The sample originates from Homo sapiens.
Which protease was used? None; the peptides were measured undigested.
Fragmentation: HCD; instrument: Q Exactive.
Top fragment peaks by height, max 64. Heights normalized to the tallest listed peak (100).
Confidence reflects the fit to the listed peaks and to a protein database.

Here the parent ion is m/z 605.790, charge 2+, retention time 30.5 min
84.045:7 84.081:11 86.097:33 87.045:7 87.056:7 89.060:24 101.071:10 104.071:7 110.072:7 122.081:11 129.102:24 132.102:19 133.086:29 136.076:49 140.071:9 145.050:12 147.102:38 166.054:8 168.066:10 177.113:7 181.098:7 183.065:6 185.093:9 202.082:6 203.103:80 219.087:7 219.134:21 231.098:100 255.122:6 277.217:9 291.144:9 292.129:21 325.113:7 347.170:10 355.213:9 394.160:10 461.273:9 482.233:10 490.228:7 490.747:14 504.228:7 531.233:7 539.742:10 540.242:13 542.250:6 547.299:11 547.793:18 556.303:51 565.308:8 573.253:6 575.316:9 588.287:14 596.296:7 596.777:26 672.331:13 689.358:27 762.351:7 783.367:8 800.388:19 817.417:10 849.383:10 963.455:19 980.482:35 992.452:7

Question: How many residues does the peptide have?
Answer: Residues: 10.

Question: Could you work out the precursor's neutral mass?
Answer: Subtract 1.00728 from the m/z and multiply the result by 2: 1209.565 Da.

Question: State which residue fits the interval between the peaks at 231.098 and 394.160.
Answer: The gap amounts to 163.062; the matching residue is tyrosine (Y) at residue mass 163.063.

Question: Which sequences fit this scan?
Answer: TEYQNNKNSL (prob. 99%)

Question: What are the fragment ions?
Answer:
  84.045 Imm-E-18
  84.081 Imm-K-17
  86.097 Imm-L/I
  87.056 Imm-N
  101.071 Imm-Q
  132.102 y1
  136.076 Imm-Y
  202.082 internal NS
  203.103 a2
  219.134 y2
  231.098 b2
  292.129 internal YQ
  394.160 b3
  461.273 y4
  482.233 y8-17^2+
  490.747 y8^2+
  531.233 b9-18^2+
  540.242 b9^2+
  575.316 y5
  672.331 y6-17
  689.358 y6
  800.388 y7-17
  817.417 y7
  963.455 y8-17
  980.482 y8
  992.452 b8

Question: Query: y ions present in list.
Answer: y1, y2, y4, y5, y6, y7 and y8.

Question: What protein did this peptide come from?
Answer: COMM domain-containing protein 3 (COMMD3, Q9UBI1), residues 102 to 111.